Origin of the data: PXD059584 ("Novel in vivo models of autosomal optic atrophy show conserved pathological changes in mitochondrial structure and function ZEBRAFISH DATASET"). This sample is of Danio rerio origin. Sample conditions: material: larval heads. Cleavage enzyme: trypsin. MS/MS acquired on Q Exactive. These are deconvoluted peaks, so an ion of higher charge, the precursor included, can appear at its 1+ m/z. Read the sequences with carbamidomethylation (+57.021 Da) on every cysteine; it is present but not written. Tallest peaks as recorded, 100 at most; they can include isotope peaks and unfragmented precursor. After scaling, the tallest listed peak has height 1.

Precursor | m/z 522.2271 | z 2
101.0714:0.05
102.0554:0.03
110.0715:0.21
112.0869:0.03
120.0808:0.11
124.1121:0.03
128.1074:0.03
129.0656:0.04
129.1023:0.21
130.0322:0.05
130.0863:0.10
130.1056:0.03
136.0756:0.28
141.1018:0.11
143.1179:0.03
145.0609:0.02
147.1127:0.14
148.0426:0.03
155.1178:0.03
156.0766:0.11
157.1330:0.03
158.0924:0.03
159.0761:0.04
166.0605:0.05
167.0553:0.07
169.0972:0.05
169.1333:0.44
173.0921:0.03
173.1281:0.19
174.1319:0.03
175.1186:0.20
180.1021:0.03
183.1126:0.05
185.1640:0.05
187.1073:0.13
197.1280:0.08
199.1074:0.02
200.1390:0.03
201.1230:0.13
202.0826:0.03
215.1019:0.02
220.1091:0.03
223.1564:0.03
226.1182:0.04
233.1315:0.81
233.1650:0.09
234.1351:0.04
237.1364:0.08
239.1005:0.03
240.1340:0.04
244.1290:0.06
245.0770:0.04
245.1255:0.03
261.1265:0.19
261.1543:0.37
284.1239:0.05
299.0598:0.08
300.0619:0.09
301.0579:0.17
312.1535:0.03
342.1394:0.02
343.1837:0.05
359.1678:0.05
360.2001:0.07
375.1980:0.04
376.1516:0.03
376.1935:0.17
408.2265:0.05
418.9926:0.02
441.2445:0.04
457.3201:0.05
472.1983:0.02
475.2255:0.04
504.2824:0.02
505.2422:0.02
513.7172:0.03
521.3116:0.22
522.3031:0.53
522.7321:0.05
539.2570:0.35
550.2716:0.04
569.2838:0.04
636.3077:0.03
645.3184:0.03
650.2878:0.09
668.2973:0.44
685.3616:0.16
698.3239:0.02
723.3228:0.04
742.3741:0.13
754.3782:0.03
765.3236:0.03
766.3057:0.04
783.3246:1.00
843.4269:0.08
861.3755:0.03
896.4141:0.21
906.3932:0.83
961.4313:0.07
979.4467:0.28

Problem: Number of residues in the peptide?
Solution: It has 8 residues.

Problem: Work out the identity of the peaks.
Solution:
- 175.1186: y1 +R
- 376.1935: y3 +NS
- 539.2570: y4 +Y
- 668.2973: y5 +E
- 783.3246: y6 +D
- 896.4141: y7 +L
- 261.1265: b2 +M(ox)L
- 376.1516: b3 +D
- 158.0924: y1-NH3
- 245.1255: y2-NH3
- 359.1678: y3-NH3
- 650.2878: y5-H2O
- 766.3057: y6-NH3
- 197.1280: b2-CH4SO
- 312.1535: b3-CH4SO
- 233.1315: a2
- 513.7172: p-NH3 2+
- 102.0554: imm(E)
- 112.0869: imm(R-NH3)
- 136.0756: imm(Y)
- 234.1351: a2 isotope

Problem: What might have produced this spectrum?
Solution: M(ox)LDEYNSR 99%

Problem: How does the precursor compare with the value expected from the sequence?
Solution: Against the calculated m/z of 522.2268, the error is +0.7 ppm.

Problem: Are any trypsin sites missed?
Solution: Zero missed sites.

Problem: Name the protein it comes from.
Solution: Filensin (bfsp1, A0A8N7UVS8), residues 120 to 127.